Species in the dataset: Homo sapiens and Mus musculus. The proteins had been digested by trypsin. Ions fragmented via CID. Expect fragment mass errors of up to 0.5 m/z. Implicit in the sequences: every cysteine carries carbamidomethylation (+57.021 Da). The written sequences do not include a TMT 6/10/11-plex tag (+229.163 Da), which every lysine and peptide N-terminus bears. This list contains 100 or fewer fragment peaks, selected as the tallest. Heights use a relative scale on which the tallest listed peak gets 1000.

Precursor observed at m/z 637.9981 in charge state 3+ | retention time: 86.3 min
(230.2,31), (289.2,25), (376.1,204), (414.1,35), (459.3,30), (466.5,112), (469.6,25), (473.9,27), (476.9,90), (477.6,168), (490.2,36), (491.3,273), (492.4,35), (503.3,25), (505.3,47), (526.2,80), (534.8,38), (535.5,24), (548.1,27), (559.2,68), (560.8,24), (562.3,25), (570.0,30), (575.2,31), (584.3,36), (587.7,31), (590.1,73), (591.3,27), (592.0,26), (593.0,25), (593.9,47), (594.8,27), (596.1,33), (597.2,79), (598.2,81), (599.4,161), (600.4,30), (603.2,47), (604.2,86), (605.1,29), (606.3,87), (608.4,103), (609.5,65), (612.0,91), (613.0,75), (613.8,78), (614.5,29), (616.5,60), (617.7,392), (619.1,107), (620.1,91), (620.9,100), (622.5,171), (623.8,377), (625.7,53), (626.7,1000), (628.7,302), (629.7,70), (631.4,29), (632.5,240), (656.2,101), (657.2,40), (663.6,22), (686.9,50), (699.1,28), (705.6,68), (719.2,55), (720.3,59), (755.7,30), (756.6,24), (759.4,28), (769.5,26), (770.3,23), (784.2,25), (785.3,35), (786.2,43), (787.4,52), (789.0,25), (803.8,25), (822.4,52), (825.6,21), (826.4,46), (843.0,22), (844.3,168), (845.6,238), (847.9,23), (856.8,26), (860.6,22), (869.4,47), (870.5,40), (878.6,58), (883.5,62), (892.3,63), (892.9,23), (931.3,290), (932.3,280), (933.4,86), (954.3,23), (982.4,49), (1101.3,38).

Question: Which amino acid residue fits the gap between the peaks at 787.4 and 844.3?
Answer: The step is 56.9; glycine (G) has residue mass 57.0 and matches it.

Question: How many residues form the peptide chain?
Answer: Residues: 15.

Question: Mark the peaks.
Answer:
719.2,y6
931.3,y8
466.5,y8++
376.1,y10+++
628.7,y11++
414.1,b2
656.2,b4
787.4,b5
844.3,b6
491.3,b7++
657.2,b4 isotope

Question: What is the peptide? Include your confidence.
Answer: ALLEMGHPDSEQISR (0.99)

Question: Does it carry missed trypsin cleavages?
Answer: There are none.

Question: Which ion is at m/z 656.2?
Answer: At m/z 656.2: b4, corresponding to the first 4 residues (ALLE), charge 1+.

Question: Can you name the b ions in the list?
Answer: b2, b4, b5, b6 and b7.